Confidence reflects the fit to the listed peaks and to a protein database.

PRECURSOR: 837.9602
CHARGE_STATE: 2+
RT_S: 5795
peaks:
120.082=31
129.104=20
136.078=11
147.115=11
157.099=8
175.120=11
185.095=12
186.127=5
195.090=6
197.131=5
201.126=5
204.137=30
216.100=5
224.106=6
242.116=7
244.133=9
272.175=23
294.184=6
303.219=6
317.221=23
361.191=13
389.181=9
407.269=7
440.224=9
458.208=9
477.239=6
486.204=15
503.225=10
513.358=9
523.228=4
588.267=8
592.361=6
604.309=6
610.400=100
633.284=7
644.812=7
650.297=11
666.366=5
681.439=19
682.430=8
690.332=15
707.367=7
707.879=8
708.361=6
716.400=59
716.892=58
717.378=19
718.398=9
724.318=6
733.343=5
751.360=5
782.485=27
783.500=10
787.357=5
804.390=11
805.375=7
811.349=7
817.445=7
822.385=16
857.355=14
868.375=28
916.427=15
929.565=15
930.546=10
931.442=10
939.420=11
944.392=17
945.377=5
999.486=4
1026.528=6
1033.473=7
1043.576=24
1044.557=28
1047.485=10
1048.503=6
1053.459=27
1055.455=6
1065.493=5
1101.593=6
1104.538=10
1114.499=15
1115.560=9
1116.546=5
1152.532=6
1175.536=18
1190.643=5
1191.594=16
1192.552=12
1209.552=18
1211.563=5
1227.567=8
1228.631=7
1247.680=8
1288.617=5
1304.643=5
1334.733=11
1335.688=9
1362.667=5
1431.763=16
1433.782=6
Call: SGVPSGFNFTAPPVLGK, 99%
Chemical formula: C78H119N19O22
Calculated monoisotopic mass: 1673.8777 Da
Error: +16.8 ppm
Intensity explained: 39%
Bonds covered: 12 of 16
From protein: Nuclear pore complex protein Nup214 (NUP214, P35658)
Measured neutral mass: 1673.906 Da
Fragment matches: 610.400 -> y6; 716.400 -> y14^2+; 120.082 -> Imm-F; 204.137 -> y2; 782.485 -> y8; 1043.576 -> y10; 317.221 -> y3; 129.104 -> y1-18; 681.439 -> y7; 1431.763 -> y14; 929.565 -> y9; 1334.733 -> y13; 147.115 -> y1; 650.297 -> internal PSGFNF; 1047.485 -> b11-18; 244.133 -> b3; 1247.680 -> y12; 707.879 -> y14-17^2+; 407.269 -> internal PPVL; 242.116 -> internal PSG; 707.367 -> y14-18^2+; 1048.503 -> b11-17; 294.184 -> internal PPV; 224.106 -> internal PSG-18; 1190.643 -> y11; 1065.493 -> b11; 186.127 -> y2-18

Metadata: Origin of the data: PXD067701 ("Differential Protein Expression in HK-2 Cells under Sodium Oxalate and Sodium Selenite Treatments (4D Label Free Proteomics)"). The sample under study is from Homo sapiens. Sample conditions: strain: HK-2; material: cells. The protease used was trypsin. Mass spectrometer Q Exactive, fragmentation HCD.